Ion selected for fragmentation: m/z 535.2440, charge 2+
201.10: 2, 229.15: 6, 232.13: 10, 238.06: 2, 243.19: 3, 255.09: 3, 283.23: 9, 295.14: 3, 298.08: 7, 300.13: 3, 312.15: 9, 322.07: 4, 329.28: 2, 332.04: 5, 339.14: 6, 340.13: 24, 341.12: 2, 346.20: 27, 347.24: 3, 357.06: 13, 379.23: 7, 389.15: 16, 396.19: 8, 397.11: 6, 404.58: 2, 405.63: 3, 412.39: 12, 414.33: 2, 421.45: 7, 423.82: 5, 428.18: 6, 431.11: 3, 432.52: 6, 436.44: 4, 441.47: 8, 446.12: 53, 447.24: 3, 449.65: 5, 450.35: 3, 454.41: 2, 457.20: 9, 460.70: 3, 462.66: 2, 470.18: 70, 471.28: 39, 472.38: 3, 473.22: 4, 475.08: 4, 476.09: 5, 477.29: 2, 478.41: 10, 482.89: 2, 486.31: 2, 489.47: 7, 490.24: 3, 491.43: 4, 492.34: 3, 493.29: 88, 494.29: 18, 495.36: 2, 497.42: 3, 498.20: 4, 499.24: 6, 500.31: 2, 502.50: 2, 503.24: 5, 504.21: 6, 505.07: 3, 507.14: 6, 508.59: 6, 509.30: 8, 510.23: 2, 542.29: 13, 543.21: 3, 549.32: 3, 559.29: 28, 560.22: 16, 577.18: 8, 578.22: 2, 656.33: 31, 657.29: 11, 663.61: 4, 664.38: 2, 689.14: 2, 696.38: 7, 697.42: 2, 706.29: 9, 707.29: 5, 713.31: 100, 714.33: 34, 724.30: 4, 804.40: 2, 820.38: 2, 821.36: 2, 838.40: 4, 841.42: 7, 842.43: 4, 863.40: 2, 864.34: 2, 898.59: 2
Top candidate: GGGGQGYFNGR
Match confidence: confident, 99%
Competing matches: none
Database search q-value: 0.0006
Organism: Trypanosoma cruzi
Identified fragments: 713.31 y6, 493.29 y4, 714.33 y6 13C, 656.33 y5, 559.29 b7-H2O, 346.20 y3, 340.13 b5-NH3, 494.29 y4 13C, 357.06 b5, 657.29 y5 13C, 478.41 y9^2+, 232.13 y2, 706.29 b8-H2O, 396.19 b6-H2O, 577.18 b7, 841.42 y7, 339.14 b5-H2O, 229.15 b4, 842.43 y7 13C, 838.40 b9, 724.30 b8, 578.22 b7 13C, 820.38 b9-H2O, 201.10 a4

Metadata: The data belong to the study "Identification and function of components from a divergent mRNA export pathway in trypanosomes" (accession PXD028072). Sample from Trypanosoma cruzi Dm28c. Experimental condition: strain: Dm28c; treatment: pull-down bait TcSub2. The digest was prepared with trypsin. Instrument used: LTQ Orbitrap XL ETD. Fragments were measured at unit resolution, so match them within 0.5 m/z.